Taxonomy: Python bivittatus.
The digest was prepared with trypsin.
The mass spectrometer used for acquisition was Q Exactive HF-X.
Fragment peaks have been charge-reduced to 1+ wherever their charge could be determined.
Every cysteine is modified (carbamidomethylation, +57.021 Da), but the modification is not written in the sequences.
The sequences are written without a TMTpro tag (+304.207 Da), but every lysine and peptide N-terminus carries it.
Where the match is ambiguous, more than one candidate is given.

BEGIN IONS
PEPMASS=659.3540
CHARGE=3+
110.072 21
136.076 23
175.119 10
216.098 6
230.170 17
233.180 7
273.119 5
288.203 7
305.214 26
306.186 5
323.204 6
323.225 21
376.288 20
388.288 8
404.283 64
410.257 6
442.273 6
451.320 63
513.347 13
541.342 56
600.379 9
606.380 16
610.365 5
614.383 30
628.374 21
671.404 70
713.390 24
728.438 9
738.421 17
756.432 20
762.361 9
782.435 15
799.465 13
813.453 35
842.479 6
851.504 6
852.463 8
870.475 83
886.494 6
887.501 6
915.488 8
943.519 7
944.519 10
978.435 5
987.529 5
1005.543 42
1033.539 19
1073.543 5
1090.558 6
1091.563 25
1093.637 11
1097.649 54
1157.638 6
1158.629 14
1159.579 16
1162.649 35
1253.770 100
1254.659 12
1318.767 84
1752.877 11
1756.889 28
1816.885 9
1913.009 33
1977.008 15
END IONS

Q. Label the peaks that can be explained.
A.
110.072	Imm-H
136.076	Imm-Y
216.098	internal-SQ
273.119	internal-SQG
305.214	cleaved tag
376.288	a1
404.283	b1
451.320	y1
513.347	a2
541.342	b2
600.379	a3
610.365	b3-H2O
614.383	y2
628.374	b3
671.404	y3
728.438	a4
738.421	b4-H2O
756.432	b4
782.435	y4-NH3
799.465	y4
813.453	b5
842.479	a6
852.463	b6-H2O
870.475	b6
886.494	y5
887.501	y5 13C
943.519	y6
1005.543	a7
1033.539	b7
1073.543	b8-NH3
1090.558	b8
1159.579	b9-H2O

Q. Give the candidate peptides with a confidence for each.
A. VHSQGGYGSQGYK
Est. probability: 0.99

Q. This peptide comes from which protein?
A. phenylalanine--tRNA ligase (FARSA, A0A9F2W8P8), residues 312 to 324.